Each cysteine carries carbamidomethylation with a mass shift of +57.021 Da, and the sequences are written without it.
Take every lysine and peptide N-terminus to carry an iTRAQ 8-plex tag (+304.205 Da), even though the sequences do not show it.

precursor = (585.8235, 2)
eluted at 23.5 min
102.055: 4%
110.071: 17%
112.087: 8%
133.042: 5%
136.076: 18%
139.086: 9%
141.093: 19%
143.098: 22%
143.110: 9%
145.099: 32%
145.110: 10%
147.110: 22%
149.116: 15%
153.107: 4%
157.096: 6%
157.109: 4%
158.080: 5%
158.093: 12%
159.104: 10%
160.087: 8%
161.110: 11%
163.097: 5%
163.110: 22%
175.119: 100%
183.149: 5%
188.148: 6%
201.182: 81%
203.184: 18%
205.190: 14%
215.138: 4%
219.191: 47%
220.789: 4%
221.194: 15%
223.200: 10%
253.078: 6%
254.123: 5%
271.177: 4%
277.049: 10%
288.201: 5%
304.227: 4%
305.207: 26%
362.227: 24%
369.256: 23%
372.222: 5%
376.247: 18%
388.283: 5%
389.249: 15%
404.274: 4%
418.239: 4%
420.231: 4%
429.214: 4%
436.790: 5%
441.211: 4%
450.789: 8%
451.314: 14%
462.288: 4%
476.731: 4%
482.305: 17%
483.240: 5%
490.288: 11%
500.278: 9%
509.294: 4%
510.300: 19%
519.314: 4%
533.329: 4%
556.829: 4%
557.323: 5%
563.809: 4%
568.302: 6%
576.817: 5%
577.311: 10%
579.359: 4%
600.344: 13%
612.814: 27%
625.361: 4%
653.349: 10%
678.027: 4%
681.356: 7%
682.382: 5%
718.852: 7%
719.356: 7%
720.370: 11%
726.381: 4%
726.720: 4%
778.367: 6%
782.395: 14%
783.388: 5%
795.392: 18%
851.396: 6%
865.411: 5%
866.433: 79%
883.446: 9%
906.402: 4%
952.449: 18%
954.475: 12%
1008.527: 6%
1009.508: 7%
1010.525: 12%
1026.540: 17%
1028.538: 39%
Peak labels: 102.055 (Imm-E) | 112.087 (Imm-R-NH3) | 136.076 (Imm-Y) | 157.109 (y1-H2O) | 158.093 (y1-NH3) | 175.119 (y1) | 271.177 (y2-NH3) | 288.201 (y2) | 372.222 (y3-NH3) | 376.247 (b1) | 389.249 (y3) | 462.288 (a2) | 490.288 (b2) | 500.278 (y4-H2O) | 576.817 (precursor-H2O(2+)) | 577.311 (precursor-NH3(2+)) | 625.361 (a3) | 653.349 (b3) | 681.356 (y5) | 778.367 (y6-NH3) | 782.395 (b4) | 795.392 (y6) | 883.446 (b5)
Candidates:
  ANYETIR	confident, 99%
Mods: only the fixed ones | Calculated mass: 1169.6347 Da | Explained intensity: 24% | Bond coverage: 6 of 6 | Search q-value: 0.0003 | Source protein: Protein singed (C7M84_000343, A0A3R7MF99) | Position in protein: 463-469 | Protein's organism: Penaeus vannamei | Order not shown by the fragments: none

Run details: This one is from Penaeus vannamei. Sample details: material: hepatopancreas; treatment: white spot syndrome virus infection; time: 12 h post infection. Proteolysis was carried out with trypsin. Spectra from Q Exactive HF.